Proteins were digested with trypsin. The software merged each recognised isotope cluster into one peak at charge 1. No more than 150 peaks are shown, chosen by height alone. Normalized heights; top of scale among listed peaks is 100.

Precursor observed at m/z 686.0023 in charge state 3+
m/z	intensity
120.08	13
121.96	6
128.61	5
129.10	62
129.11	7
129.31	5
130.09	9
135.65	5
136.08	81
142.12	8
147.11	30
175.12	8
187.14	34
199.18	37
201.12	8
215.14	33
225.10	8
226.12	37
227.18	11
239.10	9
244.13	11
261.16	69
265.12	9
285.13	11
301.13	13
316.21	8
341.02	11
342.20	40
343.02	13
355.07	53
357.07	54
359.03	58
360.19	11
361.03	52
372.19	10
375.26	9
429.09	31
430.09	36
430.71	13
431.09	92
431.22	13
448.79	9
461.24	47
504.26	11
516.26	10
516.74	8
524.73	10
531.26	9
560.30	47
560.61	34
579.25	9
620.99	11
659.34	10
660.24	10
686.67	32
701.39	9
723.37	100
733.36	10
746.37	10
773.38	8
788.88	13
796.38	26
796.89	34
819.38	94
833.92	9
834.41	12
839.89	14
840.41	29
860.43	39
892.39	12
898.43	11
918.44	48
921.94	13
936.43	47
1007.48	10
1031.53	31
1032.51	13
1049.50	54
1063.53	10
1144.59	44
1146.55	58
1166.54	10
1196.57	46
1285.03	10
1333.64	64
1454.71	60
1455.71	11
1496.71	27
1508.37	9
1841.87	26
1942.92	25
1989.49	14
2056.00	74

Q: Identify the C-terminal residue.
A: Lysine [K].

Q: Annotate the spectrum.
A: immonium F (120.08), y1-H2O (129.10), y1-NH3 (130.09), immonium Y (136.08), y1 (147.11), a2 (187.14), b2 (215.14), internal SH (225.10), y2-NH3 (244.13), y2 (261.16), internal FH (285.13), internal HY (301.13), b3-H2O (360.19), y3-H2O (372.19), y7^2+ (430.71), y7^2+ isotope (431.22), y4 (461.24), y8^2+ (504.26), b9-H2O^2+ (516.26), b9-NH3^2+ (516.74), y5 (560.30), y6 (723.37), y13^2+ (796.38), b14^2+ (833.92), y14^2+ (839.89), y7 (860.43), b15^2+ (898.43), b8 (936.43), b9 (1049.50), b10 (1196.57), b11 (1333.64), y12 (1454.71), y12 isotope (1455.71), b12 (1496.71), y15 (1841.87), y16 (1942.92), parent (2056.00)

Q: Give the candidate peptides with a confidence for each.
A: LTYSHGNYLFHYVAENK (very strong)

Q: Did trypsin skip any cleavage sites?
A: No site was missed.

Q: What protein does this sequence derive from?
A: Vesicle-associated membrane protein 7 (LOC113507923, A0A7E5X0I5, Trichoplusia ni), residues 43 to 59.